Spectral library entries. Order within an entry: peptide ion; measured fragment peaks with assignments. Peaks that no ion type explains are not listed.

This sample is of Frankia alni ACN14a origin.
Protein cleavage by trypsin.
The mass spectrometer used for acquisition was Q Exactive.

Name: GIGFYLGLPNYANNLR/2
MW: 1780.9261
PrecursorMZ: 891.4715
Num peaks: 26
136.076 14 imm Y
143.118 9 a2
171.113 8 b2
175.119 11 y1
228.134 15 b3
334.177 5 int YLG
347.208 8 a4
368.160 7 int GFY
375.206 4 b4
481.245 6 y8++
510.272 11 a5
516.293 3 y4
538.266 8 b5
587.331 5 y5
623.358 4 a6
651.351 3 b6
690.363 5 b7-H2O
750.386 3 y6
803.448 5 b8-H2O
864.431 3 y7
944.458 7 y8-NH3
961.486 100 y8
1074.565 12 y9
1131.591 57 y10
1244.675 25 y11
1407.740 15 y12
Reliability: firm

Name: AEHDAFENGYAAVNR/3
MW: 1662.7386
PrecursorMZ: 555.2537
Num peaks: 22
120.081 22 imm F
136.076 87 imm Y
143.081 6 int AA
158.093 5 y1-NH3
172.072 6 int NG
173.092 7 a2
175.119 30 y1
253.093 7 int HD
272.136 12 y2-NH3
289.162 10 y2
338.147 6 b3
388.230 29 y3
453.173 12 b4
459.267 59 y4
524.210 18 b5
530.305 100 y5
643.283 6 a6
671.278 21 b6
693.371 16 y6
750.391 13 y7
800.321 13 b7
971.383 22 b9
Reliability: firm

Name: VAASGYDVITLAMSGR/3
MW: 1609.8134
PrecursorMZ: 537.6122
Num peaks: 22
136.076 23 imm Y
143.118 37 a2
157.133 11 int LA-CO
158.092 13 y1-NH3
171.113 45 b2
175.119 39 y1
185.129 12 int LA
187.144 32 int IT-CO
197.129 15 int IT-H2O
215.139 18 int IT
232.141 10 y2
242.150 11 b3
302.144 11 y3-NH3
319.172 22 y3
423.151 12 int SGYD
450.212 54 y4
521.250 100 y5
634.334 44 y6
664.295 31 b7
735.381 86 y7
763.364 16 b8
848.468 21 y8
Reliability: firm

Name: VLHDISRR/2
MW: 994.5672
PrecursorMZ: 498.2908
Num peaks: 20
72.081 24 imm V
86.097 18 imm L/I
110.072 73 imm H
112.087 26 imm R-NH3
157.108 8 y1-H2O
175.119 89 y1
185.165 21 a2
253.094 24 int HD
266.172 6 y4++
350.220 24 b3
383.703 42 y6-NH3++
392.214 100 y6++
440.243 11 y7-NH3++
448.758 29 y7++
465.249 11 b4
489.781 28 precursor-NH3++
531.338 25 y4
629.334 20 y5-NH3
646.358 10 y5
821.465 7 b7
Reliability: firm